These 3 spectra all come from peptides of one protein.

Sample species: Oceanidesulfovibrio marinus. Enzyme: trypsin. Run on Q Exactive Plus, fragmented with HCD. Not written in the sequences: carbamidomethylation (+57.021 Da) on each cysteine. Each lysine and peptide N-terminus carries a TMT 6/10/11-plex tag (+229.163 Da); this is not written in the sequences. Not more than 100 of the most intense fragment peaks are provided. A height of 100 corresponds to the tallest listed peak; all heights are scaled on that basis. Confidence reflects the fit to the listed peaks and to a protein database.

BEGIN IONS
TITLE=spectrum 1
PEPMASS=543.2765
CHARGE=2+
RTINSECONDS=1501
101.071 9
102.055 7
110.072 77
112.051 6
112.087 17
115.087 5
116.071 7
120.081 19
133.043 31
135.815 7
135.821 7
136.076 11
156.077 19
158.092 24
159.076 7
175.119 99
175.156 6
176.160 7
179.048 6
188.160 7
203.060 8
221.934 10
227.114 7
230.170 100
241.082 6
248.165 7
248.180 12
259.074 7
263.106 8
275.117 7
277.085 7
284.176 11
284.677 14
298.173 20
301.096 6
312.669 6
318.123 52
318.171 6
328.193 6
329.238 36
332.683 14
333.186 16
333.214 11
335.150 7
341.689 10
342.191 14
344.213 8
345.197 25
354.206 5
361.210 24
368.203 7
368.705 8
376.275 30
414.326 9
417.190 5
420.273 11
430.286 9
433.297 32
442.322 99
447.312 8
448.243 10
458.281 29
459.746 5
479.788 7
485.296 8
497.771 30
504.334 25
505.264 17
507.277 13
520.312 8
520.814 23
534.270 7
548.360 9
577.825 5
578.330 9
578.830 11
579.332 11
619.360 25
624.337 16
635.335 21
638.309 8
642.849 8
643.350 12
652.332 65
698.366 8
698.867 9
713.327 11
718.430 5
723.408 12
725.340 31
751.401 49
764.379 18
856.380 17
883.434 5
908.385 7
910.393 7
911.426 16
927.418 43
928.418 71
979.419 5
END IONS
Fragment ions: 175.119 (y1 +R) | 335.150 (y2 +C) | 638.309 (y5 +GFV) | 725.340 (y6 +S) | 361.210 (b1 +M) | 448.243 (b2 +S) | 505.264 (b3 +G) | 652.332 (b4 +F) | 751.401 (b5 +V) | 911.426 (b6 +C) | 158.092 (y1-NH3) | 318.123 (y2-NH3) | 417.190 (y3-NH3) | 333.214 (a1) | 624.337 (a4) | 723.408 (a5) | 883.434 (a6) | 534.270 (precursor-H2O++) | 112.087 (Imm-R-NH3) | 120.081 (Imm-F) | 133.043 (Imm-C(cam)) | 230.170 (intact tag)
Matches:
#1 MSGFVCR (very likely)

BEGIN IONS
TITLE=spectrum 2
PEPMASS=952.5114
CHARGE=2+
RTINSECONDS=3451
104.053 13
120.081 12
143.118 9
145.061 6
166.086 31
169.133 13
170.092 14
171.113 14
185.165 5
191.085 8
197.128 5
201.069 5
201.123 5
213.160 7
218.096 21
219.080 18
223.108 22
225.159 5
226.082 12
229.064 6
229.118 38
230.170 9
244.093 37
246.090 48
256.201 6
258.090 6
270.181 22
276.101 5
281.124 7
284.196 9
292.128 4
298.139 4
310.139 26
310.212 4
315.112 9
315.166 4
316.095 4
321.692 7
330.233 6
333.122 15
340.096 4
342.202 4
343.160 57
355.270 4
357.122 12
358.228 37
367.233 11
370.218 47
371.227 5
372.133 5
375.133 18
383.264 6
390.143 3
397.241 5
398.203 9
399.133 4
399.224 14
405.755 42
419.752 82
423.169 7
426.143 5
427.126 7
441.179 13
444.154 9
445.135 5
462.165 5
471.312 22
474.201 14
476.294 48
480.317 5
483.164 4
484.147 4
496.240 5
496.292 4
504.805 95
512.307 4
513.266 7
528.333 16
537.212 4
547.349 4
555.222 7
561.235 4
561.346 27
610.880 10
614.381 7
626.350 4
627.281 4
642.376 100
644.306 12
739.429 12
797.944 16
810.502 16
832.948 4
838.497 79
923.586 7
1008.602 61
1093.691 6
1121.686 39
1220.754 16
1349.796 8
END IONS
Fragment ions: 166.086 (y1 +F) | 223.108 (y2 +G) | 310.139 (y3 +S) | 441.179 (y4 +M) | 555.222 (y5 +N) | 358.228 (b1 +Q) | 471.312 (b2 +L) | 528.333 (b3 +G) | 642.376 (b4 +N) | 739.429 (b5 +P) | 838.497 (b6 +V) | 1008.602 (b8 +IG) | 1121.686 (b9 +I) | 1220.754 (b10 +V) | 1349.796 (b11 +E) | 292.128 (y3-H2O) | 423.169 (y4-H2O) | 537.212 (y5-H2O) | 330.233 (a1) | 614.381 (a4) | 810.502 (a6) | 1093.691 (a9) | 258.090 (internal MSG-H2O) | 270.181 (internal VIG) | 276.101 (internal MSG) | 284.196 (internal IGI) | 310.212 (internal PVI) | 315.112 (internal NMS-H2O) | 333.122 (internal NMS) | 342.202 (internal IVE) | 343.160 (internal VEN) | 357.122 (internal ENM-H2O) | 367.233 (internal PVIG) | 375.133 (internal ENM) | 383.264 (internal VIGI) | 390.143 (internal NMSG) | 399.224 (internal GIVE) | 462.165 (internal ENMS) | 474.201 (internal VENM) | 480.317 (internal PVIGI) | 104.053 (Imm-M) | 120.081 (Imm-F) | 230.170 (intact tag)
Matches:
#1 QLGNPVIGIVENMSGF (near certain)

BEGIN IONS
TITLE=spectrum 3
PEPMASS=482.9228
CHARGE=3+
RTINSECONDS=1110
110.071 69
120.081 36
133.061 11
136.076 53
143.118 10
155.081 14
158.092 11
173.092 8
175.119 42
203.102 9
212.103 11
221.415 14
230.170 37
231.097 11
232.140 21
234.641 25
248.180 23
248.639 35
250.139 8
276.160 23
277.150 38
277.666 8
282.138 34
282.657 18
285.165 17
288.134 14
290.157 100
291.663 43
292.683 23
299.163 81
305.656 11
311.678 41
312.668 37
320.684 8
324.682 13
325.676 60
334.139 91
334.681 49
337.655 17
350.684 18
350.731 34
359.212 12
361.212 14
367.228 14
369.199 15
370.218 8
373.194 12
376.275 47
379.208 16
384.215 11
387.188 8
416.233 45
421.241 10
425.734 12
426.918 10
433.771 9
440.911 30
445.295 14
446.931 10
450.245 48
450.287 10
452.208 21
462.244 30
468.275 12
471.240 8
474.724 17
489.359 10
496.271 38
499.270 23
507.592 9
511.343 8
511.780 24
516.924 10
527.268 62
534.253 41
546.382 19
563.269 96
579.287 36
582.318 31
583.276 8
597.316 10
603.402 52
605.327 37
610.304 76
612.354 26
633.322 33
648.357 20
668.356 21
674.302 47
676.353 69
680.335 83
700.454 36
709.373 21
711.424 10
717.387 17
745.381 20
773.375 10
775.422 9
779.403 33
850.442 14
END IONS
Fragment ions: 175.119 (y1 +R) | 232.140 (y2 +G) | 379.208 (y3 +F) | 450.245 (y4 +A) | 579.287 (y5 +E) | 680.335 (y6 +T) | 779.403 (y7 +V) | 850.442 (y8 +A) | 359.212 (b1 +E) | 496.271 (b2 +H) | 248.639 (b2++) | 597.316 (b3 +T) | 299.163 (b3++) | 668.356 (b4 +A) | 334.681 (b4++) | 384.215 (b5++ +V) | 158.092 (y1-NH3) | 290.157 (b3-H2O++) | 325.676 (b4-H2O++) | 425.734 (b6-H2O++) | 468.275 (a2) | 110.071 (Imm-H) | 120.081 (Imm-F) | 230.170 (intact tag)
Matches:
#1 EHTAVTEAFGR (near certain)

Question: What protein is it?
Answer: Iron-sulfur cluster carrier protein (DQK91_17290, A0A6P1ZEL3).

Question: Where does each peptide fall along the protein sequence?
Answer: QLGNPVIGIVENMSGF (198-213), MSGFVCR (210-216), EHTAVTEAFGR (266-276).

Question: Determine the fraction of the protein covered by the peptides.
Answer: They cover 7% of the protein, 30 of its 412 residues.